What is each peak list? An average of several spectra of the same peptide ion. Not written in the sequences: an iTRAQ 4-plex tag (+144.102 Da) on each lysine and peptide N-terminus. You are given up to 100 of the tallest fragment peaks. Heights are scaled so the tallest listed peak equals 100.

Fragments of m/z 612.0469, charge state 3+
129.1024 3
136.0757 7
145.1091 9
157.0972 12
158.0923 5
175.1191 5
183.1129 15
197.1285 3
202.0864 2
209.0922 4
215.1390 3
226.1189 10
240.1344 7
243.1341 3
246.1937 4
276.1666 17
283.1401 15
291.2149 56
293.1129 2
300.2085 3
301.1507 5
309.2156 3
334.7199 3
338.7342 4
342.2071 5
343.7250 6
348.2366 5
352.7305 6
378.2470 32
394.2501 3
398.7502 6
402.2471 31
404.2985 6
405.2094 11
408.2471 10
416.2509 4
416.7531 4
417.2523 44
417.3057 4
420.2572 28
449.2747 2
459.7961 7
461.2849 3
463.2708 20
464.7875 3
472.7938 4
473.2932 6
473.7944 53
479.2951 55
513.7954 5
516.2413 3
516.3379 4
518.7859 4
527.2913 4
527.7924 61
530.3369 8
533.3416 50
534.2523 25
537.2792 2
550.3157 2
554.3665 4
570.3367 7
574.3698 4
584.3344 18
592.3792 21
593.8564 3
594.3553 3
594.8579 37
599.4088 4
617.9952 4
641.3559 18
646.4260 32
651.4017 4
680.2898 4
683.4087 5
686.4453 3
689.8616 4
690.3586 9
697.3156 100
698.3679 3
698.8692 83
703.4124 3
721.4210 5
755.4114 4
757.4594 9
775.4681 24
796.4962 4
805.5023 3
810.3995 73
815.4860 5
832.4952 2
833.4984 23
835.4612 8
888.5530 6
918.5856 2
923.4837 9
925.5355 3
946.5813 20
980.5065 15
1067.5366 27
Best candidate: KLSSELIELLEK, probability 99%
Order taken from the database: L2-S3
Identified fragments: y1+ +K (291.21), y2+ +E (420.26), y3+ +L (533.34), y4+ +L (646.43), y5+ +E (775.47), y6+ +I (888.55), b1+ +K (417.31), b3++ +LS (309.22), b4++ +S (352.73), b5+ +E (833.50), b5++ (417.25), b6+ +L (946.58), b6++ (473.79), b7++ +I (530.34), b8++ +E (594.86), b9++ +L (651.40), y2-H2O+ (402.25), y5-H2O+ (757.46), b3-H2O+ (599.41), b3-H2O++ (300.21), b4-H2O+ (686.45), b4-H2O++ (343.73), b5-H2O+ (815.49), b5-H2O++ (408.25), b6-H2O++ (464.79), a5+ (805.50), a6+ (918.59), cleaved tag (145.11)

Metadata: Source organism: Plasmodium falciparum. Fragmentation technique: HCD.